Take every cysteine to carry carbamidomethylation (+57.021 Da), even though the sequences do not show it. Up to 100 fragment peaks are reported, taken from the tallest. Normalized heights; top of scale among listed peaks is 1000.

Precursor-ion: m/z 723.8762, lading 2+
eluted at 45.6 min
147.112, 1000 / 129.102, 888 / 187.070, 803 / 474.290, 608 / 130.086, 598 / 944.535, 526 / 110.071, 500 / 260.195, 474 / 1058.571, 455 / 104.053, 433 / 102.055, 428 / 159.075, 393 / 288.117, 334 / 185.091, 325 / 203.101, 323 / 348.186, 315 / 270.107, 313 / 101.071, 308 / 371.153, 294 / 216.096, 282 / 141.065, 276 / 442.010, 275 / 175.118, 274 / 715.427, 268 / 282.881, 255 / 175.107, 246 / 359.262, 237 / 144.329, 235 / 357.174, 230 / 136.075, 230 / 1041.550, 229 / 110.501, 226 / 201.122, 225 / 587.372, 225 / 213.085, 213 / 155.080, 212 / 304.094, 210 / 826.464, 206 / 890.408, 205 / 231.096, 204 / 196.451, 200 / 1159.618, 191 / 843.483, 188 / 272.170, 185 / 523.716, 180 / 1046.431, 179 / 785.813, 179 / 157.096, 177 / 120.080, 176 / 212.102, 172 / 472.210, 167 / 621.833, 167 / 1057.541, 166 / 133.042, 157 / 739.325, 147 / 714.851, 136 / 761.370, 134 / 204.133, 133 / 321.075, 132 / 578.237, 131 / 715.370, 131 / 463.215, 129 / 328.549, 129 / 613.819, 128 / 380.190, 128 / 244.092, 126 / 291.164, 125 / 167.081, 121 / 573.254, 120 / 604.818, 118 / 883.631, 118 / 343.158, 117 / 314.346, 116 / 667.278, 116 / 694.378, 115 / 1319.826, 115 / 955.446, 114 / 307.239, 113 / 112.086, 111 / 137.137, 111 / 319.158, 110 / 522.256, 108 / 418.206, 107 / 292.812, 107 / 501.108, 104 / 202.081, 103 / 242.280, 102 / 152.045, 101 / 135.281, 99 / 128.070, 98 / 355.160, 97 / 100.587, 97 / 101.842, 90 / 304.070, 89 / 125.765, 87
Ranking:
- GETTNTQQIDVIK [0.99]
Monoisotopic mass: 1445.7362 Da
Precursor error: +1.1 ppm
Matched intensity: 45%
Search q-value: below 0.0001
What each peak is: imm. Q (101.07); imm. E (102.06); y1-H2O (129.10); y1-NH3 (130.09); y1 (147.11); a2 (159.08); b2 (187.07); y2 (260.20); b3-H2O (270.11); b3 (288.12); internal QID (357.17); y3 (359.26); b4-H2O (371.15); internal NTQQ (472.21); y4 (474.29); y5 (587.37); y11-H2O(2+) (621.83); y6 (715.43); y7-NH3 (826.46); y7 (843.48); y8 (944.54); b9-H2O (955.45); y9-NH3 (1041.55); y9 (1058.57); y10 (1159.62)

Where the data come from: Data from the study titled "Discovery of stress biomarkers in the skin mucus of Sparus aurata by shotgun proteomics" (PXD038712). The sample comes from Sparus aurata. Conditions of this sample: material: skin mucus; treatment: repeated net-handling. For digestion, trypsin was used. Instrument of acquisition: Q Exactive.